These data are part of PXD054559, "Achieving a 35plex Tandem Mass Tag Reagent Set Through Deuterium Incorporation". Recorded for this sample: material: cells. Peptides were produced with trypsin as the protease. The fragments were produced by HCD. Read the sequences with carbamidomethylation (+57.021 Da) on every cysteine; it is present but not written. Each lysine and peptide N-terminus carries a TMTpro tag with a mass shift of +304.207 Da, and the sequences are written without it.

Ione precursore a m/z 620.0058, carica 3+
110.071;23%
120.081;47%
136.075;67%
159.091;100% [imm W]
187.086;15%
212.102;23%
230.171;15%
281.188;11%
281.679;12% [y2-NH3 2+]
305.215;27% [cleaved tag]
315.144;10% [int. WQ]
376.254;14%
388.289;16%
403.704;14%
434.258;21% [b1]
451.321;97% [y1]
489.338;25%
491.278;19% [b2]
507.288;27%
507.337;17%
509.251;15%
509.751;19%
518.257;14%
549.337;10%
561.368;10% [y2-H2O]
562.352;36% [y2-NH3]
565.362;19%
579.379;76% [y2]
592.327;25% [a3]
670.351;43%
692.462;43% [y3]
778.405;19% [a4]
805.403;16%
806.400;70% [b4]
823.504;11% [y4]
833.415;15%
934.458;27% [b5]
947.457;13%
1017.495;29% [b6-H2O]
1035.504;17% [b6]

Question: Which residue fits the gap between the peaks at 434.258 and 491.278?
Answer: The gap is 57.020, which matches glycine (G), residue mass 57.021.

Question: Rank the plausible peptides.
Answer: EGEWQTMIQK
Conf.: 99%

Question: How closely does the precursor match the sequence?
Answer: Theoretical m/z = 620.0057, thus error = +0.2 ppm.

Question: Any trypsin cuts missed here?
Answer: Missed sites: 0.

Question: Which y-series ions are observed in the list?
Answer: y1, y2, y3 and y4.